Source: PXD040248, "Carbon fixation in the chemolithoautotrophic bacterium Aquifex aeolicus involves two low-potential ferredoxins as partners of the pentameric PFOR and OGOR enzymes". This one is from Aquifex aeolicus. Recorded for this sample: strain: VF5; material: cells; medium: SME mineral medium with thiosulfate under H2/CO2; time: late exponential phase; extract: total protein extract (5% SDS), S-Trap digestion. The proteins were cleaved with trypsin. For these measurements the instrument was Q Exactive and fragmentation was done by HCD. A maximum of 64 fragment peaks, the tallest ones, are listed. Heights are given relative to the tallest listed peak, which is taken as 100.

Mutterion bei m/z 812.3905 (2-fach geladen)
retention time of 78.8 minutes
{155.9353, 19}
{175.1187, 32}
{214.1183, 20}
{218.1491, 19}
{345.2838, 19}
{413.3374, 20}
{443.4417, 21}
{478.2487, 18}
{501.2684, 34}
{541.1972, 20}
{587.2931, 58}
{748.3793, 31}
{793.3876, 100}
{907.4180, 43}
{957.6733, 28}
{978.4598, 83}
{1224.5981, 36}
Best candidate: VNGEFVANPTYEQR
Confidence: highly likely
Not ruled out: none in contention
Modifications: none; Error: -1.5 ppm; Bonds covered: 6 of 13; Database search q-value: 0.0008; Taxon: Aquifex aeolicus; Order taken from the database: V1-N2, G3-E4, F5-V6, P9-Q13
Assigned peaks:
- 175.1187: y1
- 214.1183: b2
- 793.3876: y6
- 907.4180: y7
- 978.4598: y8
- 1224.5981: y10